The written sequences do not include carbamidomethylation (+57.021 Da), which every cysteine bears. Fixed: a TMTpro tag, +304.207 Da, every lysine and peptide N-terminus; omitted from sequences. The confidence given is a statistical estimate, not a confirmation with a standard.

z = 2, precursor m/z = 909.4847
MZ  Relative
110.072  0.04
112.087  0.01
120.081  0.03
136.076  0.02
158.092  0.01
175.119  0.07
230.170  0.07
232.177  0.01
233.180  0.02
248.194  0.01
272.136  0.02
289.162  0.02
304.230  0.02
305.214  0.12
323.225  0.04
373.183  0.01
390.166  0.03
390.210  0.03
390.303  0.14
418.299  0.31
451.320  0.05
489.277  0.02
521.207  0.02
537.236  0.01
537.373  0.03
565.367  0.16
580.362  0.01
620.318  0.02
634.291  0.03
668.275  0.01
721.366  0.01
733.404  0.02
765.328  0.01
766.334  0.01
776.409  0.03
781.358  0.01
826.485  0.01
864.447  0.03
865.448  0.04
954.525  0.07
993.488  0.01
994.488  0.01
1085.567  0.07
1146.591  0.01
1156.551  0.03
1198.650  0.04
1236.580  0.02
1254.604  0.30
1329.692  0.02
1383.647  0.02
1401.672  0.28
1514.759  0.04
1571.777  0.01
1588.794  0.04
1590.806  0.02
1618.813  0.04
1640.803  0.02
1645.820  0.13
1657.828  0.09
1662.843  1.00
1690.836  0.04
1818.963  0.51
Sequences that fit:
1) IFPYEMLMVTNR [0.99]
Elemental formula: C77[13C]7H133N17[15N]2O21S2
Precursor error: +0.4 ppm
Explained intensity: 34%
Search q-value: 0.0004
From protein: Actin-binding LIM protein 1 isoform X1 (ABLIM1, A0A9F5IES7)
Position in protein: 681-692
Order taken from the database: none
Peak annotations:
| m/z | ion |
|---|---|
| 175.119 | y1 |
| 289.162 | y2 |
| 390.210 | y3 |
| 489.277 | y4 |
| 620.318 | y5 |
| 733.404 | y6 |
| 864.447 | y7 |
| 993.488 | y8 |
| 1156.551 | y9 |
| 418.299 | b1 |
| 565.367 | b2 |
| 954.525 | b5 |
| 1085.567 | b6 |
| 1198.650 | b7 |
| 1329.692 | b8 |
| 158.092 | y1-NH3 |
| 272.136 | y2-NH3 |
| 373.183 | y3-NH3 |
| 1236.580 | y10-NH3 |
| 1383.647 | y11-NH3 |
| 390.303 | a1 |
| 537.373 | a2 |
| 390.166 | int(PYE) |
| 521.207 | int(PYEM) |
| 537.236 | int(FPYE) |
| 634.291 | int(PYEML) |
| 765.328 | int(PYEMLM) |
| 112.087 | imm R-NH3 |
| 120.081 | imm F |
| 136.076 | imm Y |
| 305.214 | whole tag |
| 994.488 | y8 M+1 |

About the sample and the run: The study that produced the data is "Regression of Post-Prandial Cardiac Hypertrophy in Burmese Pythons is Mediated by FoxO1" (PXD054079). Organism(s): Python bivittatus. Sample conditions: material: heart ventricle tissue; mixed: pooled feeding timepoints (TMT multiplex). The peptides come from proteins digested with trypsin. Instrument = Q Exactive HF-X. Multiply charged fragments may be listed at their singly charged m/z, since the data were charge-deconvoluted.